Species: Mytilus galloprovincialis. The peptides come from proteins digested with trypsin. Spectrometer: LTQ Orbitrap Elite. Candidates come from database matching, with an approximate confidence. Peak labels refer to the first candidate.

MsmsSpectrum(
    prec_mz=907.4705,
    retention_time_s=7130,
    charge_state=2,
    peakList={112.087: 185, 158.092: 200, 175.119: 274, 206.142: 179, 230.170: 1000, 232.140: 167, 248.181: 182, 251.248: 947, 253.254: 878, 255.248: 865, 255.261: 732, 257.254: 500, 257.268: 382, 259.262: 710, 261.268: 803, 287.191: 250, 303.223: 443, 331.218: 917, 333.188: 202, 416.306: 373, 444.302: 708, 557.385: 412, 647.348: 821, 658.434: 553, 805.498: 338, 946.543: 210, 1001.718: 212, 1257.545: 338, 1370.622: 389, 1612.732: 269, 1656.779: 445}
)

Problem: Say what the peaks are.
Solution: 175.119: y(1) +R, 232.140: y(2) +G, 333.188: y(3) +T, 647.348: y(6) +QSV, 1257.545: y(11), 1370.622: y(12) +I, 331.218: b(1) +(tmt)-T, 444.302: b(2) +I, 557.385: b(3) +I, 658.434: b(4) +T, 805.498: b(5) +F, 158.092: y(1)-NH3, 303.223: a(1), 416.306: a(2), 112.087: imm(R-NH3), 230.170: cleaved tag

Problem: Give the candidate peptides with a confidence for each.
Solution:
  (tmt)-TIITFSC(cam)DQSVTGR (prob. 99%)

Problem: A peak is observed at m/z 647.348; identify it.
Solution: m/z 647.348 is identified as y(6), representing the last 6 residues (QSVTGR), charge 1+.

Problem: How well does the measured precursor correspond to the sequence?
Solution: The calculated m/z comes out at 907.4694, for an error of +1.2 ppm.